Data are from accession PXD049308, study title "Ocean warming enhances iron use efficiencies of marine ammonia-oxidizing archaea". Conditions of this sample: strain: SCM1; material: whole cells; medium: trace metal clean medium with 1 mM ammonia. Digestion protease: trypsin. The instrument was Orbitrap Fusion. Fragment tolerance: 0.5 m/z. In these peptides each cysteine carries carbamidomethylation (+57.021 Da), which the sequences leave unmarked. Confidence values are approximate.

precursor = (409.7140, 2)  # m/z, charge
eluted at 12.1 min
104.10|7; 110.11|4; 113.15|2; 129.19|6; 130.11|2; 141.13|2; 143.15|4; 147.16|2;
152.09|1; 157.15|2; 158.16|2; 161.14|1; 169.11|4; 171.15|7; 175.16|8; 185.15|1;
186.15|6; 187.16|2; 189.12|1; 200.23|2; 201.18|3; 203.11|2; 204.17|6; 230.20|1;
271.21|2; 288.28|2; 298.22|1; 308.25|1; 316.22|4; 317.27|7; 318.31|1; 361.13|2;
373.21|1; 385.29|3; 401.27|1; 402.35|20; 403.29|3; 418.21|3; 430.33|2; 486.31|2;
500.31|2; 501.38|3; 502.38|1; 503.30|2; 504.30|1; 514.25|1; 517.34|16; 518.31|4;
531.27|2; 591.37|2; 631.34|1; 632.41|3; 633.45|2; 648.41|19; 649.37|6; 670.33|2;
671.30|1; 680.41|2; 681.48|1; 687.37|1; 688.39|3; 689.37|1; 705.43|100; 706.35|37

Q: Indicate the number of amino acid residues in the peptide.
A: The peptide is 7 residues long.

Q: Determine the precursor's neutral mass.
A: Mass (neutral) 817.413 Da, computed as (m/z − 1.00728) × 2.

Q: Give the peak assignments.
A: 175.16 -> y1; 288.28 -> y2; 402.35 -> y3; 517.34 -> y4; 648.41 -> y5; 705.43 -> y6; 171.15 -> b2; 271.21 -> y2-17; 385.29 -> y3-17; 500.31 -> y4-17; 688.39 -> y6-17; 143.15 -> a2; 104.10 -> immonium M; 403.29 -> y3 M+1; 518.31 -> y4 M+1; 649.37 -> y5 M+1; 689.37 -> y6-17 M+1; 706.35 -> y6 M+1

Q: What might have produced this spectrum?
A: IGMDNIR [0.99]

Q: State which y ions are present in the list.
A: y1, y2, y3, y4, y5 and y6.

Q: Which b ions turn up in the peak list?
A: b2.

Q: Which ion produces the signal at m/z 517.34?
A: The ion at m/z 517.34 is y4, corresponding to the last 4 residues (DNIR), charge 1+.

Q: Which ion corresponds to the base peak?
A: It is y6 at m/z 705.43: the last 6 residues (GMDNIR), charge 1+.